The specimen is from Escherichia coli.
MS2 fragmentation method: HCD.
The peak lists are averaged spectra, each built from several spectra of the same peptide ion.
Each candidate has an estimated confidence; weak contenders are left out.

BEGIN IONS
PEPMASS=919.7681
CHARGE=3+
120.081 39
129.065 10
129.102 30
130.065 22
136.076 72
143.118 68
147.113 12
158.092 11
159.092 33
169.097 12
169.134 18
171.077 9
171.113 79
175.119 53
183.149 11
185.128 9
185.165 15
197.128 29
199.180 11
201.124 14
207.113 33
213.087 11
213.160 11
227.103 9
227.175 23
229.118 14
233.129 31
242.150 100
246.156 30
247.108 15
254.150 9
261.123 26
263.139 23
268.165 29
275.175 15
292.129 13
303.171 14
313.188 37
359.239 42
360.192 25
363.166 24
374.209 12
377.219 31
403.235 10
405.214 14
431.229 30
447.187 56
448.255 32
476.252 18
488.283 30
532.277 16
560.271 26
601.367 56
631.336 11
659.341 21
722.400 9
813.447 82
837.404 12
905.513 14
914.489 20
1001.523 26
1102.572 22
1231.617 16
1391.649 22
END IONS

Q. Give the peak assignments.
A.
imm Y: 136.076
a2: 143.118
y1-NH3: 158.092
imm W: 159.092
internal AP: 169.097
b2: 171.113
y1: 175.119
internal LA: 185.128
internal LV-CO: 185.165
internal DL-CO: 201.124
internal PD: 213.087
internal LV: 213.160
internal DL: 229.118
internal PY-CO: 233.129
b3: 242.150
y2: 246.156
internal PY: 261.123
y3: 359.239
a4: 377.219
b4: 405.214
a5: 448.255
b5: 476.252
y4: 488.283
y5: 601.367
y7: 813.447
y8: 914.489
y9: 1001.523
y10: 1102.572
y11: 1231.617
y12: 1391.649

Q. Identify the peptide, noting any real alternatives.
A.
  GLAYAPYAD[Methylthio]LVWC[Carbamidomethyl]ETSTPDLELAR (99%)

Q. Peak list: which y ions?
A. y1, y2, y3, y4, y5, y7, y8, y9, y10, y11 and y12.

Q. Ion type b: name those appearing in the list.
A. b2, b3, b4 and b5.

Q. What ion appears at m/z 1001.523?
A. m/z 1001.523 corresponds to y9, i.e. the last 9 residues (STPDLELAR), charge 1+.